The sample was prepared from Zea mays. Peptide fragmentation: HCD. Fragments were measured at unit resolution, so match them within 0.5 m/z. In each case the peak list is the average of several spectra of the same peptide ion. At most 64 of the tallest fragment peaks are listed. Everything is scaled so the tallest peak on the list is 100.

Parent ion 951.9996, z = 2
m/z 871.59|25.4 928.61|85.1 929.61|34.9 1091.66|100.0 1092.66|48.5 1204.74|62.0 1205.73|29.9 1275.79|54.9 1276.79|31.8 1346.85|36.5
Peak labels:
  871.59 y9
  928.61 y10
  929.61 y10 iso1
  1091.66 y11
  1092.66 y11 iso1
  1204.74 y12
  1205.73 y12 iso1
  1275.79 y13
  1276.79 y13 iso1
  1346.85 y14
Possible sequences:
1) VAEEGAAALYGGAVGEALVR, probability 90%
Chemical formula: C83H135N23O28
Share of listed intensity explained: 100%
Order not fixed by the main ion series: V1-A6, G12-R20